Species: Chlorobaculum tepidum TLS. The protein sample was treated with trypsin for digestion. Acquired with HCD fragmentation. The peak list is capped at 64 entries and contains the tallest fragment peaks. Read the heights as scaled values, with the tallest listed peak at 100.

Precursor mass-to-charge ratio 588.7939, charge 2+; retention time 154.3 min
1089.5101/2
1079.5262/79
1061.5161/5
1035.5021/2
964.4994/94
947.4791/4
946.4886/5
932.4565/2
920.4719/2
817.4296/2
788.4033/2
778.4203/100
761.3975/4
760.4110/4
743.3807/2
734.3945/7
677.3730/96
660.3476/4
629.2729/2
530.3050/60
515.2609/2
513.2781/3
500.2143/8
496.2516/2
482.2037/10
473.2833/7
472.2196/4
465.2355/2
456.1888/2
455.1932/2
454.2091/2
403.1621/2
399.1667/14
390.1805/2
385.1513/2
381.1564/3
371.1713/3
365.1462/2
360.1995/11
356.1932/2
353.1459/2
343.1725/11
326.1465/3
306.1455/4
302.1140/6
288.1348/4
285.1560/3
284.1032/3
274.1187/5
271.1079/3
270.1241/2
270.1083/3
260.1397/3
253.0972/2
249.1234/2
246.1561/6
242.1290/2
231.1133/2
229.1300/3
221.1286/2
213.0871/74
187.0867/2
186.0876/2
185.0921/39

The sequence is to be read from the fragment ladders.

The precursor's neutral mass is 1175.573 Da, given m/z 588.7939 and charge 2+.

Reading the y ions from the C-terminus, with water plus a proton (19.018) as the start:
y2 246.1561: +227.1383 = tentatively A + R, or L/I + N, or Q + V, order unknown
y3 360.1995: +114.0434 = N
y4 473.2833: +113.0838 = L/I
y5 530.3050: +57.0217 = G
y6 677.3730: +147.0680 = F
y7 778.4203: +101.0473 = T
y8 964.4994: +186.0791 = W
y9 1079.5262: +115.0268 = D
Spacing between the final y ion and MH+: 97.05 = P

b series | from N-terminus | start H+ (1.007):
b2 213.0871: +212.0798 = tentatively D + P, order unknown
b3 399.1667: +186.0796 = W
b4 500.2143: +101.0476 = T

That gives PDWTFGLN[227.1383]; these steps do not settle the rest. L stands for leucine or isoleucine, which have the same mass.

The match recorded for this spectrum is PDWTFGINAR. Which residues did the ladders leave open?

227.1383 Da is AR, whose residues add up to 227.138.
The peptide's calculated mass is 1175.572 Da.

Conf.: near certain
Peak identities: 246.1561 [y2]; 360.1995 [y3]; 473.2833 [y4]; 530.3050 [y5]; 677.3730 [y6]; 778.4203 [y7]; 964.4994 [y8]; 1079.5262 [y9]; 213.0871 [b2]; 399.1667 [b3]; 500.2143 [b4]; 229.1300 [y2-NH3]; 343.1725 [y3-NH3]; 513.2781 [y5-NH3]; 660.3476 [y6-NH3]; 760.4110 [y7-H2O]; 761.3975 [y7-NH3]; 946.4886 [y8-H2O]; 947.4791 [y8-NH3]; 1061.5161 [y9-H2O]; 381.1564 [b3-H2O]; 482.2037 [b4-H2O]; 629.2729 [b5-H2O]; 185.0921 [a2]; 371.1713 [a3]; 472.2196 [a4]; 186.0876 [internal NA]; 221.1286 [internal TF-CO]; 231.1133 [internal TF-H2O]; 249.1234 [internal TF]; 260.1397 [internal WT-CO]; 270.1241 [internal WT-H2O]; 274.1187 [internal DW-CO]; 285.1560 [internal GIN]; 288.1348 [internal WT]; 302.1140 [internal DW]; 306.1455 [internal TFG]; 356.1932 [internal GINA]; 385.1513 [internal DWT-H2O]; 403.1621 [internal DWT]